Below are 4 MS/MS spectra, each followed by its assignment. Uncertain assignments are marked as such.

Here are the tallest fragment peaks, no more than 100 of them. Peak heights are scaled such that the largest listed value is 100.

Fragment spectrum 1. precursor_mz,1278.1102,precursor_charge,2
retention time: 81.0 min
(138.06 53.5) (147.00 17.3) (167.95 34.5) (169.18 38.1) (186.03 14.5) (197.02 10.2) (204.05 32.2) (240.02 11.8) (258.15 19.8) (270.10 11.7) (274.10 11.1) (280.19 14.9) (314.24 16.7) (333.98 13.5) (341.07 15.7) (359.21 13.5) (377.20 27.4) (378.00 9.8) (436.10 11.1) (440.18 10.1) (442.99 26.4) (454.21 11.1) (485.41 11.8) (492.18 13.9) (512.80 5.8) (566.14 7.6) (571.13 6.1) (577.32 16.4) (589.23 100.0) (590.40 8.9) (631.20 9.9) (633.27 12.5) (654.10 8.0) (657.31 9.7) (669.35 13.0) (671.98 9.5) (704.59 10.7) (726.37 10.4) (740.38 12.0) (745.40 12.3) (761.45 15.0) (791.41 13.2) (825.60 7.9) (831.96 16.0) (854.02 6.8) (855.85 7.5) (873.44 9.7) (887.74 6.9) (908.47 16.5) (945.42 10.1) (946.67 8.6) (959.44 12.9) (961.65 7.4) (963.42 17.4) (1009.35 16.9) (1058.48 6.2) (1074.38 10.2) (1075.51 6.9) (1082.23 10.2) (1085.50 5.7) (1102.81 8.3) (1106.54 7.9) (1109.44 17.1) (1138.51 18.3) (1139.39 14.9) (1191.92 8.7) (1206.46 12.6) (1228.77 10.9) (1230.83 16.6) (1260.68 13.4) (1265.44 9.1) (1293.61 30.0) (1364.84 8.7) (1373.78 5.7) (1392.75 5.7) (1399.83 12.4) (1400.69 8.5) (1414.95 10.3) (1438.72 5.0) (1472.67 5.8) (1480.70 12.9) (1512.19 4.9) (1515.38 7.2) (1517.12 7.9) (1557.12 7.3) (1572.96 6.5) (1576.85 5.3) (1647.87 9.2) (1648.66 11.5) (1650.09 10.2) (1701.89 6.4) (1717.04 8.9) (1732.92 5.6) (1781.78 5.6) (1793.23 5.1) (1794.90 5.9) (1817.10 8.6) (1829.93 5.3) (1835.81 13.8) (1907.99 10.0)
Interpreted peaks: 147.00 (y1); 377.20 (y3); 492.18 (y4); 589.23 (y5); 963.42 (y8); 1647.87 (y14); 1794.90 (y15); 1907.99 (y16); 333.98 (b3); 761.45 (b6); 908.47 (b7); 1009.35 (b8); 1293.61 (b10); 740.38 (b12^2); 258.15 (y2-H2O); 359.21 (y3-H2O); 571.13 (y5-H2O); 1058.48 (y9-H2O); 631.20 (b5-NH3); 1138.51 (b9-H2O); 1835.81 (b15-H2O); 945.42 (y8-H2O or y16-H2O^2); 590.40 (y5 M+1); 1139.39 (b9-H2O M+1)
Peptide: AFDEK[Carbamidomethyl]LFTFHADIC[Carbamidomethyl]TLPDTEK (about even); [Carbamidomethyl]-AFDEKLFTFHADIC[Carbamidomethyl]TLPDTEK (less likely); AFDE[Carbamidomethyl]KLFTFHADIC[Carbamidomethyl]TLPDTEK (less likely)

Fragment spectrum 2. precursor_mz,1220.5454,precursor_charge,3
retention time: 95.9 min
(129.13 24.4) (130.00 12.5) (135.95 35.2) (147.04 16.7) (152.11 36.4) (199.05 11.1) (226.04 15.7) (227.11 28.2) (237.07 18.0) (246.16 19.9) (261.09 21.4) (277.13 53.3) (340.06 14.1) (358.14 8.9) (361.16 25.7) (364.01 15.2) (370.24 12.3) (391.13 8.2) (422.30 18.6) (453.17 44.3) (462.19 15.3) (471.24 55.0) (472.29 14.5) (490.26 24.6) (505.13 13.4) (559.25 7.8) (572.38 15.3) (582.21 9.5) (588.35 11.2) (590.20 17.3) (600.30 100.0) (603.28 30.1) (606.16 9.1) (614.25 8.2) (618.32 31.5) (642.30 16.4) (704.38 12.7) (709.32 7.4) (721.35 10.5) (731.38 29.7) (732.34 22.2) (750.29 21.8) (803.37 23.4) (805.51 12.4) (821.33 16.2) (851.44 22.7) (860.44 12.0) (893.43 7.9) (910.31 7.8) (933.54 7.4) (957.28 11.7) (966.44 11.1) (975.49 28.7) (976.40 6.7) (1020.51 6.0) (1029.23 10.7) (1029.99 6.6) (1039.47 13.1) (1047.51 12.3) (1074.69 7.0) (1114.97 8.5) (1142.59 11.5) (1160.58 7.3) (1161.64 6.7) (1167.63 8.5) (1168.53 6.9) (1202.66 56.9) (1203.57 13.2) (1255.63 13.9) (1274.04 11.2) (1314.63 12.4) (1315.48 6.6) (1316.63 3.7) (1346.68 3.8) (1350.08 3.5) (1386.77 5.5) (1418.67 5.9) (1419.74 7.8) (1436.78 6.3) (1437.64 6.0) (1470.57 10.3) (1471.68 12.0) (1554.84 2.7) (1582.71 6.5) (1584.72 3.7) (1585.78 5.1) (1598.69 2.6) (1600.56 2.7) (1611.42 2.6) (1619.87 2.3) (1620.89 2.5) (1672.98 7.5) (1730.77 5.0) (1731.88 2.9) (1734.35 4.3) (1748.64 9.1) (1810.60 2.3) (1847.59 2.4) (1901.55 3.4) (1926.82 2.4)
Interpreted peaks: 147.04 (y1); 391.13 (y3); 462.19 (y4); 590.20 (y5); 910.31 (y7); 1039.47 (y8); 1314.63 (y10); 1470.57 (y12); 1584.72 (y13); 277.13 (b2); 821.33 (b6); 1047.51 (b8); 1160.58 (b9); 1436.78 (b11); 957.28 (b15^2); 129.13 (y1-H2O); 803.37 (b6-H2O); 1142.59 (b9-H2O); 1255.63 (b10-H2O); 1418.67 (b11-H2O); 1582.71 (b12-NH3); 1114.97 (b18-H2O^2); 152.11 (a1); 559.25 (a4); 750.29 (y6 or b5); 135.95 (imm Y); 1161.64 (b9 M+1); 1315.48 (y10 M+1); 1437.64 (b11 M+1)
Peptide: [Acetyl]-HPYFYAPELLYYANKYNGVFQEC[Carbamidomethyl]C[Carbamidomethyl]QAEDK (about even)

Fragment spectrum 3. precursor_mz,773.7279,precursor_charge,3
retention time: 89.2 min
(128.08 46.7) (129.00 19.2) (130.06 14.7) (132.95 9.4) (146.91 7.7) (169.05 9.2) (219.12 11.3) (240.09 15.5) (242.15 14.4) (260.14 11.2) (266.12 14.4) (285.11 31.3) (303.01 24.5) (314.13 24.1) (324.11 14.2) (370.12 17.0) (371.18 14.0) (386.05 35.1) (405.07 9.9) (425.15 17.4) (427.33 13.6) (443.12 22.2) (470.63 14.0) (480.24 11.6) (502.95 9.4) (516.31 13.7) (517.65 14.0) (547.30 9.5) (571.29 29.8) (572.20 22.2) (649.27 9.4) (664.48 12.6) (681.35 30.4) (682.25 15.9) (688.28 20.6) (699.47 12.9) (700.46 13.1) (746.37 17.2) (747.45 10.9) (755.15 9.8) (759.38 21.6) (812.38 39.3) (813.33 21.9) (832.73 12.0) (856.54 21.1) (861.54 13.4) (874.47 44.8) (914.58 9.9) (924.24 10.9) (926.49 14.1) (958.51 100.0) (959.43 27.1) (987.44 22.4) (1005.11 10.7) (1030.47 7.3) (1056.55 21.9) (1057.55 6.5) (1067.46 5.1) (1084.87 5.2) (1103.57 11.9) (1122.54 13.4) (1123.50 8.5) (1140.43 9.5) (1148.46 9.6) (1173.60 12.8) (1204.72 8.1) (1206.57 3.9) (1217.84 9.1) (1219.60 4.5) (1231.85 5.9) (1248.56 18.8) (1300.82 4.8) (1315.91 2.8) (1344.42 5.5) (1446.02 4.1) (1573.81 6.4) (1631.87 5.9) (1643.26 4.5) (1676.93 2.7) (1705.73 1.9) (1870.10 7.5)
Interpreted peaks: 260.14 (y2); 516.31 (y4); 746.37 (y6); 861.54 (y7); 958.51 (y8); 1631.87 (y14); 303.01 (b2); 688.28 (b5); 759.38 (b6); 874.47 (b7); 987.44 (b8); 1248.56 (b10); 681.35 (b11^2); 1573.81 (b13); 1030.47 (b17^2); 242.15 (y2-H2O); 370.12 (y3-H2O); 285.11 (b2-H2O); 128.08 (a1); 747.45 (y6 M+1); 959.43 (y8 M+1)
Peptide: [Acetyl]-LFTFHADIC[Carbamidomethyl]TLPDTEKQIK (more likely than not)

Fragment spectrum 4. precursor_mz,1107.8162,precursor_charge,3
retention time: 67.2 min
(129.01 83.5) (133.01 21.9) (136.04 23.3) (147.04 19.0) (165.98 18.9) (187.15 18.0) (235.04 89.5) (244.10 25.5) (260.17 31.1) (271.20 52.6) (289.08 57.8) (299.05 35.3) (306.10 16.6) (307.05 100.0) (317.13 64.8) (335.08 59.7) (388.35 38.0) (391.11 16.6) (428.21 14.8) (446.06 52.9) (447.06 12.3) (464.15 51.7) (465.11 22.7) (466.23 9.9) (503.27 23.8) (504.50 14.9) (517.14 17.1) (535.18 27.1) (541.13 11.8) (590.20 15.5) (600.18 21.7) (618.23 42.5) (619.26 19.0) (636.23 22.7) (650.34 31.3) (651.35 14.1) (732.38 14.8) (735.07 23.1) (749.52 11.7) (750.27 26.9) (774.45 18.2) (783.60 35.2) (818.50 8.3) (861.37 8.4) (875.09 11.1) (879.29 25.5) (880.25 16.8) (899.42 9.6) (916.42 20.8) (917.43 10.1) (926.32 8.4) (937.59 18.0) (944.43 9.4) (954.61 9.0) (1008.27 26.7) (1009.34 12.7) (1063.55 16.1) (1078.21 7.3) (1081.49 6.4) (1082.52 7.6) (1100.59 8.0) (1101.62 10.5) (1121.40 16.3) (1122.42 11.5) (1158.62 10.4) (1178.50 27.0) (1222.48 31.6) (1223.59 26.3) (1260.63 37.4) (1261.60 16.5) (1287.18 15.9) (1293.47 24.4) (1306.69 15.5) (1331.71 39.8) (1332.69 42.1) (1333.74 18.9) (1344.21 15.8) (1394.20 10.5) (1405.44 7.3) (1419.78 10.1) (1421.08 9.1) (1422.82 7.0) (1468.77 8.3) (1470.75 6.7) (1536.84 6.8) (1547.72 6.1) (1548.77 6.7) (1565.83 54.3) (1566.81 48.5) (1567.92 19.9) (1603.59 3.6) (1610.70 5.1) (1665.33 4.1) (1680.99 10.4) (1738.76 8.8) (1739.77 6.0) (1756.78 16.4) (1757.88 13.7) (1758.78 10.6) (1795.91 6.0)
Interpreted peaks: 147.04 (y1); 260.17 (y2); 388.35 (y3); 503.27 (y4); 650.34 (y5); 749.52 (y6); 937.59 (y8); 1100.59 (y9); 1260.63 (y10); 1331.71 (y11); 1468.77 (y12); 735.07 (y12^2); 1565.83 (y13); 783.60 (y13^2); 1795.91 (y15); 1078.21 (y18^2); 1222.48 (y20^2); 1394.20 (y23^2); 335.08 (b2); 464.15 (b3); 535.18 (b4); 636.23 (b5); 1756.78 (b14); 879.29 (b14^2); 129.01 (y1-H2O); 732.38 (y6-NH3); 1082.52 (y9-H2O); 1547.72 (y13-H2O); 1548.77 (y13-NH3); 774.45 (y13-H2O^2); 317.13 (b2-H2O); 446.06 (b3-H2O); 517.14 (b4-H2O); 618.23 (b5-H2O); 307.05 (a2); 1287.18 (y21^2 or b21^2); 136.04 (imm Y); 447.06 (b3-H2O M+1); 619.26 (b5-H2O M+1); 651.35 (y5 M+1); 1261.60 (y10 M+1); 1566.81 (y13 M+1); 1757.88 (b14 M+1)
Peptide: [Acetyl]-EYEATLEEC[Carbamidomethyl]C[Carbamidomethyl]AKDDPHAC[Carbamidomethyl]YSTVFDKLK (about even)

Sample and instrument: The specimen is from Danio rerio. The study characterises extracellular vesicles (exosomes) in zebrafish using CD63-pHluorin as a marker. EVs from cultured zebrafish fibroblasts were profiled first. Then EVs from dissociated 3 dpf embryos expressing CD63-pHluorin in the yolk syncytial layer were enriched by GFP-trap and compared with a background pull-down from non-expressing control embryos. Peptides were generated by digestion with trypsin. The instrument in this experiment was LTQ Orbitrap; ions were fragmented by HCD. Fragment tolerance: 0.5 m/z.